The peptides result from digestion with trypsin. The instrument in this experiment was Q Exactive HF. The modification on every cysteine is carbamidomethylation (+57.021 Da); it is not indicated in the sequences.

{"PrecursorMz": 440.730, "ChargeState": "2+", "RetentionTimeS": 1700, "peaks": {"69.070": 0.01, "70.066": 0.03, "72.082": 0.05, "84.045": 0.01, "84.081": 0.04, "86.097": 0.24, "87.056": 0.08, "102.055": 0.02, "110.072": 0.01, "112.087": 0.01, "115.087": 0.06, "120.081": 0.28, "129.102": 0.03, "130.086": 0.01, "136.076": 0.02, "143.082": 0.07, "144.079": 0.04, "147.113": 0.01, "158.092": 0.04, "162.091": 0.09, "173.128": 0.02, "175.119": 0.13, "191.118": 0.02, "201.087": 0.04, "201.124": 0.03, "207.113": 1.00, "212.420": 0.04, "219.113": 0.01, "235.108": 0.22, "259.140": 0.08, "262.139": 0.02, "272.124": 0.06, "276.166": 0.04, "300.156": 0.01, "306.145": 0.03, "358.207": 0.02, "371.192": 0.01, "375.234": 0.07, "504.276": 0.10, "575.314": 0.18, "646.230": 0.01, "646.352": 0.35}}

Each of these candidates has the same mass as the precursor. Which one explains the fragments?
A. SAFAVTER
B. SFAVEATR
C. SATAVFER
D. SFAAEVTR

D fits best. Matched b and y ions: 4 for A, 6 for B, 1 for C and 8 for D.

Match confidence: 99%
Labelled peaks:
y1 175.119
y2 276.166
y3 375.234
y4 504.276
y5 575.314
y6 646.352
b2 235.108
b3 306.145
y1-NH3 158.092
y2-NH3 259.140
y3-NH3 358.207
a2 207.113
AA-CO internal 115.087
AA internal 143.082
VT-CO internal 173.128
FA-CO internal 191.118
AE internal 201.087
VT internal 201.124
FA internal 219.113
AAE internal 272.124
AEV internal 300.156
AAEV internal 371.192
imm. V 72.082
imm. E-H2O 84.045
imm. E 102.055
imm. R-NH3 112.087
imm. F 120.081